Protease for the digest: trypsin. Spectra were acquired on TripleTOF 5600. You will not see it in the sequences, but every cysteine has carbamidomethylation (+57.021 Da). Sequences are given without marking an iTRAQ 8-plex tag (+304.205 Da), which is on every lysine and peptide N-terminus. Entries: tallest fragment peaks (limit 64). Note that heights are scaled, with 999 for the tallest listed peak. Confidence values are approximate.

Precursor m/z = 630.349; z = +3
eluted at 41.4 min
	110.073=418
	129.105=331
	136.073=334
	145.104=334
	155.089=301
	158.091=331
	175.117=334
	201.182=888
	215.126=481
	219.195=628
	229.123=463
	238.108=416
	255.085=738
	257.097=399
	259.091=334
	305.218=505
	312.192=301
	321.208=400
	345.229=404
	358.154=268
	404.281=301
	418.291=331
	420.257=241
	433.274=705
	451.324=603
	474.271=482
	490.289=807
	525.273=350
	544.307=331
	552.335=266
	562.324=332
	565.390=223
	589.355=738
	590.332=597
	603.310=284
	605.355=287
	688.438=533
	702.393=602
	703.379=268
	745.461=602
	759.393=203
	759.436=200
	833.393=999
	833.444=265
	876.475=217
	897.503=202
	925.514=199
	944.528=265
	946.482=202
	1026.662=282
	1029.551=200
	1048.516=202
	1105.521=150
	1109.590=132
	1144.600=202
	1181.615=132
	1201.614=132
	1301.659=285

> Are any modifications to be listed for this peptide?
The answer is no.

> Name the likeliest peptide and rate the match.
QGVVGPTLMVEELGR
Match probability: 99%

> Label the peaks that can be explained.
158.091 y1-17; 175.117 y1; 229.123 y4-17^2; 312.192 internal PTL; 345.229 y3; 433.274 b1; 474.271 y4; 490.289 b2; 589.355 b3; 603.310 y5; 688.438 b4; 745.461 b5; 1029.551 y9-18; 1144.600 y10; 1201.614 y11